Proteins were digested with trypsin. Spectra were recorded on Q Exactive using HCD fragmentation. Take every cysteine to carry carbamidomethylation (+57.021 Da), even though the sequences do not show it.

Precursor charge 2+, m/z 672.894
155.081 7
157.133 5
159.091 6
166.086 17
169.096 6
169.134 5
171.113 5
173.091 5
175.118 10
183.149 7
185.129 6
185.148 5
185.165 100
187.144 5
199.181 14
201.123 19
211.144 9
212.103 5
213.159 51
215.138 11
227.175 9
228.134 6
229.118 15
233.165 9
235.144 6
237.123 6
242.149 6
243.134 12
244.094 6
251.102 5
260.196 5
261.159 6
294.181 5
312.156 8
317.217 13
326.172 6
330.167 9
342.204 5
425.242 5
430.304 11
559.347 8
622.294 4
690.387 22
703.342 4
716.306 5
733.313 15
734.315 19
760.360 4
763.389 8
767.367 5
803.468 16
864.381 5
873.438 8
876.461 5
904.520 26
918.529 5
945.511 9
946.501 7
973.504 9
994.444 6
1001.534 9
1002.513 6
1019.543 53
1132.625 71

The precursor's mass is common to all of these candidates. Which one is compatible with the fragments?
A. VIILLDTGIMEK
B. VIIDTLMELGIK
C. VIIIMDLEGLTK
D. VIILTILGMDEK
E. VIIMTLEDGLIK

Answer: B, VIIDTLMELGIK. Matches among the b and y ions: 3 for A, 10 for B, 3 for C, 3 for D and 5 for E.

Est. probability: 99%
Peak annotations:
ion	m/z
a2	185.165
y10	1132.625
y9	1019.543
b2	213.159
y8	904.520
y6	690.387
int ID-CO	201.123
y7	803.468
int ID	229.118
int II-CO	199.181
y3	317.217
int EL	243.134
int TL	215.138
y4	430.304
y9-H2O	1001.534
int IDT	330.167
int II	227.175
y5	559.347
int IDT-H2O	312.156
y9-NH3	1002.513
y2	260.196
int IID	342.204
int LG	171.113
int TL-CO	187.144